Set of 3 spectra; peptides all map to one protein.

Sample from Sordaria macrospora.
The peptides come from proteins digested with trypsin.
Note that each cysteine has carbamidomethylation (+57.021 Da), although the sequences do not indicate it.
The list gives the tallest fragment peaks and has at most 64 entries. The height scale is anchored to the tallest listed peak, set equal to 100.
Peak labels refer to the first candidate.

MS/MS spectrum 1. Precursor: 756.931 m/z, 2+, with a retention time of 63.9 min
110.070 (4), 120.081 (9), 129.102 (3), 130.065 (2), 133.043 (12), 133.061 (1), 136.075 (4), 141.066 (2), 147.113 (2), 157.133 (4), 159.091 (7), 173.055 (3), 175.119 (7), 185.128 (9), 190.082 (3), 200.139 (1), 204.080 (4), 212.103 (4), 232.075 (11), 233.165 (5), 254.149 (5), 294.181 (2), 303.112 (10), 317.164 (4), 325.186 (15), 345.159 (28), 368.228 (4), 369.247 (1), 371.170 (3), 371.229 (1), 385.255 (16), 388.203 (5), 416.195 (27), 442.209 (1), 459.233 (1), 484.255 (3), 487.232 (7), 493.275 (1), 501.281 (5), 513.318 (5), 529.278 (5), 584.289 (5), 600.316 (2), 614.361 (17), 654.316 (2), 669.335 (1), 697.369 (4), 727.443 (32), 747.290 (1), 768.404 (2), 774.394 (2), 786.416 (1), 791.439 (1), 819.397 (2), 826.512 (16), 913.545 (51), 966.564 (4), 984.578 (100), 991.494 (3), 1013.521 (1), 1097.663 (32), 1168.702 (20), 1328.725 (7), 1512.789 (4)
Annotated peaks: 133.043 -> Imm-C(cam), 157.133 -> a2, 175.119 -> y1, 185.128 -> b2, 204.080 -> internal AC-28, 232.075 -> internal AC, 303.112 -> internal ACA, 317.164 -> a3, 345.159 -> b3, 368.228 -> y3-17, 371.229 -> internal IASV, 385.255 -> y3, 388.203 -> a4, 416.195 -> b4, 501.281 -> a5, 513.318 -> y4, 529.278 -> b5, 600.316 -> b6, 614.361 -> y5, 669.335 -> b7-18, 727.443 -> y6, 768.404 -> b8-18, 786.416 -> b8, 826.512 -> y7, 913.545 -> y8, 966.564 -> y9-18, 984.578 -> y9, 1097.663 -> y10, 1168.702 -> y11, 1328.725 -> y12
Rank 1: IACAIASVITQPIR (99%)

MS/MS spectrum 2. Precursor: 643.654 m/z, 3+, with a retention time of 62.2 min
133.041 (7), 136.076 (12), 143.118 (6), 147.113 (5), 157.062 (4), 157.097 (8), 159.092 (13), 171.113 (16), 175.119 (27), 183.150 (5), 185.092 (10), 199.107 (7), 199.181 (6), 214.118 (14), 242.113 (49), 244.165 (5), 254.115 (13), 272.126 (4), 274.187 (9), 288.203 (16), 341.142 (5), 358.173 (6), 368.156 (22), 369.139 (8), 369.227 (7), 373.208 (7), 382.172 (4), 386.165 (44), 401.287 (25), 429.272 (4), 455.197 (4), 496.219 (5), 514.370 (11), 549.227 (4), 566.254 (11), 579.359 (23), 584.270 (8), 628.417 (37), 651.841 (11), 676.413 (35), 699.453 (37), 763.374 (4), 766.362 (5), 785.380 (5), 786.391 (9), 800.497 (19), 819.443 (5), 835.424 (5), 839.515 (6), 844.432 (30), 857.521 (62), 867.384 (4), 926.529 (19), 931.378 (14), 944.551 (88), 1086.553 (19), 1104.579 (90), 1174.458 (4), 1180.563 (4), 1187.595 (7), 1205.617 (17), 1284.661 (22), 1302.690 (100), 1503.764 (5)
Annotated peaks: 157.097 -> internal PS-28, 171.113 -> internal PT-28, 175.119 -> y1, 185.092 -> internal PS, 199.107 -> internal PT, 214.118 -> a2, 242.113 -> b2, 254.115 -> internal PSS-18, 272.126 -> internal PSS, 288.203 -> y2, 386.165 -> internal PSSN, 401.287 -> y3, 429.272 -> y8(2+), 514.370 -> y4, 584.270 -> internal PSSNPT, 628.417 -> y5, 651.841 -> y12(2+), 699.453 -> y6, 800.497 -> y7, 835.424 -> y16-18(2+), 839.515 -> y8-18, 844.432 -> y16(2+), 857.521 -> y8, 926.529 -> y9-18, 944.551 -> y9, 1086.553 -> y10-18, 1104.579 -> y10, 1205.617 -> y11, 1284.661 -> y12-18, 1302.690 -> y12, 1503.764 -> y14
Rank 1: [+42.0106]-AQPSSNPTCSGTANIILR (99%)

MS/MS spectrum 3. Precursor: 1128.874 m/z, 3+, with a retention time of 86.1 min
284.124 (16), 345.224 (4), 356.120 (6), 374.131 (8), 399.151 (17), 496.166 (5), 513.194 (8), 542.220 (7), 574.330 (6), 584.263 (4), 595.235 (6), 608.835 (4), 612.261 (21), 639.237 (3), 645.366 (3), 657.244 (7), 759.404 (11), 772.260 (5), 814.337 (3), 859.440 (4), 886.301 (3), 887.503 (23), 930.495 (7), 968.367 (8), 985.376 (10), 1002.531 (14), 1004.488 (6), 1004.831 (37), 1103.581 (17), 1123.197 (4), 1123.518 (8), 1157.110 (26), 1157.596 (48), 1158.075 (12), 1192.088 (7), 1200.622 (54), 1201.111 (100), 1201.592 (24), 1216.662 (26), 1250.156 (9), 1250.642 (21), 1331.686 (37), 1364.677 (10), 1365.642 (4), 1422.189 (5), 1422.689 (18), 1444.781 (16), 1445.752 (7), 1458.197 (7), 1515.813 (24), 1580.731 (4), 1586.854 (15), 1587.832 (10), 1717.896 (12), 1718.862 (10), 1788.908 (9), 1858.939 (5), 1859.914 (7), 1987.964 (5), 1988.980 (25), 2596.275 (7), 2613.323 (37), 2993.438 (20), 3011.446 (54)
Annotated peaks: 284.124 -> internal DPA, 345.224 -> y3, 356.120 -> b4-18, 374.131 -> b4, 399.151 -> internal DPAD, 513.194 -> internal PADDN, 542.220 -> b6, 574.330 -> y5, 608.835 -> y11(2+), 612.261 -> internal PADDNV, 639.237 -> b7-18, 645.366 -> y6, 657.244 -> b7, 759.404 -> y7, 772.260 -> b8, 859.440 -> y16(2+), 886.301 -> b9, 887.503 -> y8, 930.495 -> y18(2+), 968.367 -> b10-17, 985.376 -> b10, 1002.531 -> y9, 1103.581 -> y10, 1123.197 -> precursor-17(3+), 1157.110 -> y23(2+), 1192.088 -> y24-17(2+), 1200.622 -> y24(2+), 1216.662 -> y11, 1250.156 -> y25(2+), 1331.686 -> y12, 1364.677 -> y27(2+), 1422.189 -> y28(2+), 1444.781 -> y13, 1515.813 -> y14, 1586.854 -> y15, 1717.896 -> y16, 1788.908 -> y17, 1988.980 -> y19, 2596.275 -> y26-17, 2613.323 -> y26, 2993.438 -> y30-18, 3011.446 -> y30
Rank 1: GNSDPADDNVSGPGIEAAMAALDLTDKNATQGLR (99%)

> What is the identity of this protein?
RNA 3'-terminal phosphate cyclase domain-containing protein (SMACR_01292, A0A8S8ZXJ5).

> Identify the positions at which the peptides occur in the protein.
AQPSSNPTCSGTANIILR (2-19), IACAIASVITQPIR (63-76), GNSDPADDNVSGPGIEAAMAALDLTDKNATQGLR (398-431).

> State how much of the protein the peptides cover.
Coverage by residue: 66 of 479 (14%).